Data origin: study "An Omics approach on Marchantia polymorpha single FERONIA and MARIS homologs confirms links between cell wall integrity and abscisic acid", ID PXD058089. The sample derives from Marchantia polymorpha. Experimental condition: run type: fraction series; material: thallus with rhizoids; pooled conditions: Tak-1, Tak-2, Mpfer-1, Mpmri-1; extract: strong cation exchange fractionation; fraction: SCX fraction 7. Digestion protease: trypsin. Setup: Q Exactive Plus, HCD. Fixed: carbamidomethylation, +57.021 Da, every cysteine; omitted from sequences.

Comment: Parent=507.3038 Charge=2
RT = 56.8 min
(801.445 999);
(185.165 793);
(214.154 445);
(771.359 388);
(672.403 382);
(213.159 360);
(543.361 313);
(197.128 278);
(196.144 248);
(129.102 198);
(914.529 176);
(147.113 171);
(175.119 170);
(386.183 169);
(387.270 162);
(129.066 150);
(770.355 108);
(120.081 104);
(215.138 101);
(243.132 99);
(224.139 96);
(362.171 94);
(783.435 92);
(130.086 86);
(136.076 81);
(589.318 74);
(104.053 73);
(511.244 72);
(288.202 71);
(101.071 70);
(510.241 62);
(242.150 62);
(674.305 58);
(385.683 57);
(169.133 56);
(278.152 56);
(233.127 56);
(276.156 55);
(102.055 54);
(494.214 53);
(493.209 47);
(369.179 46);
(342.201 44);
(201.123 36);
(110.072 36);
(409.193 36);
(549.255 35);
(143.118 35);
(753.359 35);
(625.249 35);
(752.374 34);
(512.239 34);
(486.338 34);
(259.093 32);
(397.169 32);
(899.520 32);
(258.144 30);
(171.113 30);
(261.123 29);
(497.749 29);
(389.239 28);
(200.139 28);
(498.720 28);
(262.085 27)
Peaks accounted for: 175.119 y1 +R; 288.202 y2 +L; 387.270 y3 +V; 486.338 y4 +V; 543.361 y5 +G; 672.403 y6 +E; 801.445 y7 +E; 914.529 y8 +L; 213.159 b2 +VL; 342.201 b3 +E; 783.435 y7-H2O; 185.165 a2; 215.138 internal LE-CO; 243.132 internal LE; 259.093 internal EE; 102.055 Imm-E
Leading candidate: VLEEGVVLR
Confidence in the match: 99%
Modified residues: none
Formula: C45H80N12O14
Precursor mass error: +1.3 ppm
Backbone bonds with an ion: 8 of 8
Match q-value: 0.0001
Protein match: 3-hydroxyacyl-CoA dehydrogenase (Mp_5g06190, A0AAF6BFH7)
Measured neutral mass: 1012.593 Da